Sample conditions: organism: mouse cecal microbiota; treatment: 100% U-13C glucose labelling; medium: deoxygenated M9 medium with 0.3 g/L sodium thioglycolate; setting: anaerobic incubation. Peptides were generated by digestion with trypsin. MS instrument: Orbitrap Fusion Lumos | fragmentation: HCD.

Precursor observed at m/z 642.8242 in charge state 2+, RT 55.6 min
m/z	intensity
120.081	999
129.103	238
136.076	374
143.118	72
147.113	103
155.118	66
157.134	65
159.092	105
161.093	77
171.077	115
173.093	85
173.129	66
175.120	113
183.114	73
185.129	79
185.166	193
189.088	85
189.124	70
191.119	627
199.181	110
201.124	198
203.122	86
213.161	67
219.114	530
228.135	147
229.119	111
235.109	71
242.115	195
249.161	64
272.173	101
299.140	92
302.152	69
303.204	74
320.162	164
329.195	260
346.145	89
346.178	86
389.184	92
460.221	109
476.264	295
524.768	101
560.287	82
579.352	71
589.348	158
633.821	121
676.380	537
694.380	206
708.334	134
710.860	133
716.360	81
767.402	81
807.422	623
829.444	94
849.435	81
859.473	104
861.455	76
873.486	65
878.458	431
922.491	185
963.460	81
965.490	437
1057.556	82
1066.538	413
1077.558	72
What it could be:
1. FATSAMSIFGPR, 0.99
Mods: none
Calculated mass: 1283.6332 Da
Matched intensity: 63%
Cleavages seen: 10 of 11
Neutral mass: 1283.634 Da
Order not fixed by the main ion series: F1-A2
Ions assigned:
120.08 Imm-F
161.09 int(TS-CO)
171.08 int(TS-H2O)
173.09 int(AT)
173.13 int(SI-CO)
175.12 y1
183.11 int(SI-H2O)
189.09 int(TS)
191.12 a2
201.12 int(SI)
219.11 b2
272.17 y2
302.15 b3-H2O
320.16 b3
329.20 y3
389.18 b4-H2O
460.22 b5-H2O
476.26 y4
524.77 y10-H2O 2+
560.29 y11-H2O 2+
589.35 y5
633.82 prec-H2O 2+
676.38 y6
807.42 y7
878.46 y8
965.49 y9
1066.54 y10